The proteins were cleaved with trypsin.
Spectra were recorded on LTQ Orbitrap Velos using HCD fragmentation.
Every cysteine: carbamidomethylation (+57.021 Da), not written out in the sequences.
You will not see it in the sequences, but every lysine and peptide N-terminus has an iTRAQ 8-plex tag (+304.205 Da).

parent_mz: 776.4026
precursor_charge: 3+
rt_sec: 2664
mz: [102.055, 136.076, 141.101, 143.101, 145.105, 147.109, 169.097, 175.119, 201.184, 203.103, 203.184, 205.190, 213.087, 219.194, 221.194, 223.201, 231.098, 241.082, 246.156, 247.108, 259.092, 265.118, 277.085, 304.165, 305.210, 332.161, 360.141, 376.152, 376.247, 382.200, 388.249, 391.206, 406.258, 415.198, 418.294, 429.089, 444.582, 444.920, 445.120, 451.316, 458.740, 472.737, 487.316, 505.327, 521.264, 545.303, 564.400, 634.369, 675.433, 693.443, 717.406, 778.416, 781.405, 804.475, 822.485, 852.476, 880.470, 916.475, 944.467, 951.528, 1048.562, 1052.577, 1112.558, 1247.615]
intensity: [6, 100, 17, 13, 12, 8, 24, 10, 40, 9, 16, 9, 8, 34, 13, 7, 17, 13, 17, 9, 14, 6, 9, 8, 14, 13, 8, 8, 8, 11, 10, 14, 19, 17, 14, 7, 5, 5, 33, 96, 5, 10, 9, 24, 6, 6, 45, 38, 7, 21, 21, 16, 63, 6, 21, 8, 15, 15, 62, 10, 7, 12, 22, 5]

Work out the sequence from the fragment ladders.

The precursor, m/z 776.4026 with charge state 3+, has neutral mass 2326.186 Da.

y series, C-terminal residue first, counted from water plus a proton (19.018):
y1 451.316: +432.298 = K(+304.21)
y2 564.400: +113.084 = L/I
y3 693.443: +129.043 = E
y4 822.485: +129.042 = E
y5 951.528: +129.043 = E
y6 1052.577: +101.049 = T
The whole peptide (MH+) lies 1274.62 above the last y ion, matching an unassigned stretch

b series | from N-terminus | start H+ (1.007):
b1 406.258: +405.251 = T with the terminal +304.21
b2 505.327: +99.069 = V
b3 634.369: +129.042 = E
b4 781.405: +147.036 = M(+15.99)
b5 944.467: +163.062 = Y
b7 1112.558: +168.091 = possibly A + P

Given the precursor mass, the b ion at 1112.558 and the y ion at 1052.577 break bonds that are 163.07 apart: Y

Partial sequence: TVEM(ox)Y(168.091 Da)YTEEELK. Read L as L or I.

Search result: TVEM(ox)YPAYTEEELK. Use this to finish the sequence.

The gap of 168.091 is PA, calculated 168.090.
The whole peptide comes to 2326.186 Da, against 2326.186 measured.

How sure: 99%
Identified fragments: [(102.055, "immonium E"), (136.076, "immonium Y"), (141.101, "internal PA-CO"), (169.097, "internal PA"), (203.103, "internal TE-CO"), (213.087, "internal TE-H2O"), (231.098, "internal TE"), (241.082, "internal EE-H2O"), (247.108, "internal YT-H2O"), (259.092, "internal EE"), (265.118, "internal YT"), (277.085, "internal EM(ox)"), (305.210, "tag ion"), (332.161, "internal YPA"), (360.141, "internal TEE"), (376.152, "internal VEM(ox)"), (406.258, "b1"), (451.316, "y1"), (487.316, "b2-H2O"), (505.327, "b2"), (564.400, "y2"), (634.369, "b3"), (675.433, "y3-H2O"), (693.443, "y3"), (717.406, "b4-CH4SO"), (781.405, "b4"), (804.475, "y4-H2O"), (822.485, "y4"), (880.470, "b5-CH4SO"), (916.475, "a5"), (944.467, "b5"), (951.528, "y5"), (1048.562, "b7-CH4SO"), (1052.577, "y6"), (1112.558, "b7")]